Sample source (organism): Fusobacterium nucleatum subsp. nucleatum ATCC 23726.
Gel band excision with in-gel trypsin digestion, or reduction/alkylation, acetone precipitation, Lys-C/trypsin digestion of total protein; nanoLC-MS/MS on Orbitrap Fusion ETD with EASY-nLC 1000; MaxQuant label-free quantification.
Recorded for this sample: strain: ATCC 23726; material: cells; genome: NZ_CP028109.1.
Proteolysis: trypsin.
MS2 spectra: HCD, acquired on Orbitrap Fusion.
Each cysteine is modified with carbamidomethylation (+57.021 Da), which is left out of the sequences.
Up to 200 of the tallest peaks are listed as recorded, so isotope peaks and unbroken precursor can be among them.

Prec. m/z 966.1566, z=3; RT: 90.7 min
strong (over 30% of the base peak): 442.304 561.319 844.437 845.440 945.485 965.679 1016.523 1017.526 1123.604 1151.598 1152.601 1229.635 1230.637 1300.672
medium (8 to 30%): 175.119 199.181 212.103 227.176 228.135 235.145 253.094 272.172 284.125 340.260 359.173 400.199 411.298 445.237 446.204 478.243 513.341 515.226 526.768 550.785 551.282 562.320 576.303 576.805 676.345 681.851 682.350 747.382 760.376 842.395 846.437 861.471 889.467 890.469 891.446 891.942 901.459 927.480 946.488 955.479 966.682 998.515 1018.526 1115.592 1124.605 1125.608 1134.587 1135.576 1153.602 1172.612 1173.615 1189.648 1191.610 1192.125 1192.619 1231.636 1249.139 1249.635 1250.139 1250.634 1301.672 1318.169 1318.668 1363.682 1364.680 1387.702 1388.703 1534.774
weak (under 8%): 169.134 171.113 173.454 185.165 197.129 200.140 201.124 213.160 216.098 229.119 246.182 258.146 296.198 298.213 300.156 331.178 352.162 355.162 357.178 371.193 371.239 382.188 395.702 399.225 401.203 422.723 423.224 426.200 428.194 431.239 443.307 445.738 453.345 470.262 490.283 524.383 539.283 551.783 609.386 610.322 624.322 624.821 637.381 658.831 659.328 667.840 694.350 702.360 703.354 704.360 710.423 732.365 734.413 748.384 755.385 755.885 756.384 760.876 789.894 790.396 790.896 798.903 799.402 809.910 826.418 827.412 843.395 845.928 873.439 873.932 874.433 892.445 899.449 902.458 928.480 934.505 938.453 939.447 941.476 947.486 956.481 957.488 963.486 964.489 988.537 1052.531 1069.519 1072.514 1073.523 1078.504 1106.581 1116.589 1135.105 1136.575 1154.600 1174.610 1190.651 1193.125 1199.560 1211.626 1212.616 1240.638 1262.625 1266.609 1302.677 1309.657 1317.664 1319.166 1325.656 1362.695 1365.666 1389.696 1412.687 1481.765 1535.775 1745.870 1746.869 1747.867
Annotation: int. PV-CO = 169.134; int. VA = 171.113; y1 = 175.119; int. PV = 197.129; int. PN = 212.103; int. SAG = 216.098; int. GVA = 228.135; a2 = 235.145; int. HD = 253.094; int. PAD = 284.125; int. VHD = 352.162; int. PADA = 355.162; int. PNF = 359.173; int. DAAL = 371.193; b3-H2O = 382.188; b3 = 400.199; b3 M+1 = 401.203; y8 2+ = 422.723; y8 2+ M+1 = 423.224; int. PADAA = 426.200; int. PNFS = 446.204; b8 2+ = 478.243; y4 = 490.283; b4 = 515.226; b9 2+ = 526.768; int. PADAAL = 539.283; y5 = 561.319; y5 M+1 = 562.320; b10 2+ = 576.303; b10 2+ M+1 = 576.805; y6 = 676.345; b12 2+ = 681.851; b12 2+ M+1 = 682.350; y15 2+ = 694.350; y7 = 747.382; y7 M+1 = 748.384; b13 2+ = 755.385; b13 2+ M+1 = 755.885; b13 2+ M+2 = 756.384; b14-H2O 2+ = 789.894; b14-NH3 2+ = 790.396; b14-NH3 2+ M+1 = 790.896; b14 2+ = 798.903; b14 2+ M+1 = 799.402; y8-NH3 = 827.412; b7 = 842.395; b7 M+1 = 843.395; y8 = 844.437; y8 M+1 = 845.440; y8 M+2 = 846.437; y18 2+ = 873.439; b17 2+ = 891.446; b17 2+ M+1 = 891.942; b17 2+ M+2 = 892.445; y9-H2O = 927.480; y9-H2O M+1 = 928.480; b8-NH3 = 938.453; y9 = 945.485; y9 M+1 = 946.488; y9 M+2 = 947.486; b8 = 955.479; b8 M+1 = 956.481; b8 M+2 = 957.488; y10-H2O = 998.515; y10 = 1016.523; y10 M+1 = 1017.526; y10 M+2 = 1018.526; b9 = 1052.531; y11 = 1115.592; y11 M+1 = 1116.589; a10 = 1123.604; a10 M+1 = 1124.605; a10 M+2 = 1125.608; b10 = 1151.598; b10 M+1 = 1152.601; b10 M+2 = 1153.602; b10 M+3 = 1154.600; y12 = 1172.612; y12 M+1 = 1173.615; y12 M+2 = 1174.610; y13-H2O = 1211.626; y13 = 1229.635; y13 M+1 = 1230.637; y13 M+2 = 1231.636; y25 2+ = 1249.139; y25 2+ M+1 = 1249.635; y25 2+ M+2 = 1250.139; y25 2+ M+3 = 1250.634; y14 = 1300.672; y14 M+1 = 1301.672; y14 M+2 = 1302.677; y26 2+ = 1317.664; y26 2+ M+1 = 1318.169; y26 2+ M+2 = 1318.668; y26 2+ M+3 = 1319.166; b12 = 1362.695; y15 = 1387.702; y15 M+1 = 1388.703; y15 M+2 = 1389.696; y16 = 1534.774; y16 M+1 = 1535.775; y18 = 1745.870; y18 M+1 = 1746.869; y18 M+2 = 1747.867
Match: YVHDNGRLPVPNFSAGGVATPADAALMR
How sure: almost certain
Close rivals: nothing close
Modifications: none
Molecular formula: C127H198N38O38S
Monoisotopic mass: 2895.4450 Da
Precursor mass error: +1.0 ppm
From protein: Pyridoxal 5'-phosphate synthase subunit PdxS (pdxS, Q8RDP7)
Location: 186-213
Precursor neutral mass: 2895.448 Da